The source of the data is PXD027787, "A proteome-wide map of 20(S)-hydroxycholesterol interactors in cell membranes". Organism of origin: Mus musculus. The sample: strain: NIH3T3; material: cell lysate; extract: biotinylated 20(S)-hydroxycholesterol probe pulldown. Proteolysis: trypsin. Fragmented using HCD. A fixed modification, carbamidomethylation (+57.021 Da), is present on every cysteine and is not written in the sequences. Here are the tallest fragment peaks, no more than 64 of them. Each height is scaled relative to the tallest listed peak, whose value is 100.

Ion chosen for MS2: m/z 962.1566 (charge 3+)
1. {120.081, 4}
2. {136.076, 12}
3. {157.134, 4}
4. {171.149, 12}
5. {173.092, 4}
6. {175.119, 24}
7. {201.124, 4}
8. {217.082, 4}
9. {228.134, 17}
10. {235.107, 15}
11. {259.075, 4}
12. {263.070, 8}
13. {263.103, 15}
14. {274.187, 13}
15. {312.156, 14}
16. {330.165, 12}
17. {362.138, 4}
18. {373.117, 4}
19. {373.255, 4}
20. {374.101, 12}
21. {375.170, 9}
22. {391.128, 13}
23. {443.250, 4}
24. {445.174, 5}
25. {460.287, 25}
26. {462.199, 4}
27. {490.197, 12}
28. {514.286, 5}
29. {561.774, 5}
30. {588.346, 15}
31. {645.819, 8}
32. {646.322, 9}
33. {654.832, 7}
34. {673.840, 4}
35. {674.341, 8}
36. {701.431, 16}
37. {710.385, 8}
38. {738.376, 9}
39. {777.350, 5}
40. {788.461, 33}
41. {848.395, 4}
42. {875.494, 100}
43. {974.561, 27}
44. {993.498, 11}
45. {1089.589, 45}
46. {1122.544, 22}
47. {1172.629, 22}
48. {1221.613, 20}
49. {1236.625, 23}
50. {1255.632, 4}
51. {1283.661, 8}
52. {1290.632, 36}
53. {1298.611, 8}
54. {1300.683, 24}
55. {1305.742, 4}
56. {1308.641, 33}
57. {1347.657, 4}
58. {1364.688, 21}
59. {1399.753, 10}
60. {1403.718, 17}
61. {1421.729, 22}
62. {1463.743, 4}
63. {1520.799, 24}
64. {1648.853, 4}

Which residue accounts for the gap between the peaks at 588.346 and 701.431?
Observed difference: 113.085. Matching residue: leucine or isoleucine (L/I). Residue mass: 113.084.

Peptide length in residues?
The peptide is 27 residues long.

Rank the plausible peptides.
DTLLASHPSAEVSIVQM(ox)DVSSLQSVVR
Posterior probability: 90%

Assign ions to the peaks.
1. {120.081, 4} ?
2. {136.076, 12} ?
3. {157.134, 4} ?
4. {171.149, 12} ?
5. {173.092, 4} ?
6. {175.119, 24} y1
7. {201.124, 4} int(SI)
8. {217.082, 4} b2
9. {228.134, 17} int(VQ)
10. {235.107, 15} ?
11. {259.075, 4} ?
12. {263.070, 8} int(M(ox)D)
13. {263.103, 15} ?
14. {274.187, 13} y2
15. {312.156, 14} b3-H2O
16. {330.165, 12} b3
17. {362.138, 4} int(M(ox)DV)
18. {373.117, 4} ?
19. {373.255, 4} y3
20. {374.101, 12} ?
21. {375.170, 9} int(VQM(ox))
22. {391.128, 13} int(QM(ox)D)
23. {443.250, 4} b4
24. {445.174, 5} ?
25. {460.287, 25} y4
26. {462.199, 4} ?
27. {490.197, 12} int(VQM(ox)D)
28. {514.286, 5} b5
29. {561.774, 5} b11 2+
30. {588.346, 15} y5
31. {645.819, 8} b13-H2O 2+
32. {646.322, 9} b13-H2O 2+ 13C
33. {654.832, 7} ?
34. {673.840, 4} y12-H2O 2+
35. {674.341, 8} ?
36. {701.431, 16} y6
37. {710.385, 8} a7
38. {738.376, 9} b7
39. {777.350, 5} ?
40. {788.461, 33} y7
41. {848.395, 4} ?
42. {875.494, 100} y8
43. {974.561, 27} y9
44. {993.498, 11} b10
45. {1089.589, 45} y10
46. {1122.544, 22} b11
47. {1172.629, 22} y11-CH4SO
48. {1221.613, 20} b12
49. {1236.625, 23} y11
50. {1255.632, 4} ?
51. {1283.661, 8} ?
52. {1290.632, 36} b13-H2O
53. {1298.611, 8} ?
54. {1300.683, 24} y12-CH4SO
55. {1305.742, 4} ?
56. {1308.641, 33} b13
57. {1347.657, 4} y12-NH3
58. {1364.688, 21} y12
59. {1399.753, 10} y13-CH4SO
60. {1403.718, 17} b14-H2O
61. {1421.729, 22} b14
62. {1463.743, 4} y13
63. {1520.799, 24} b15
64. {1648.853, 4} b16

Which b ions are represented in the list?
b2, b3, b4, b5, b7, b10, b11, b12, b13, b14, b15 and b16.

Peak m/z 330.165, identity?
You are looking at b3 at m/z 330.165, which corresponds to the first 3 residues (DTL), charge 1+.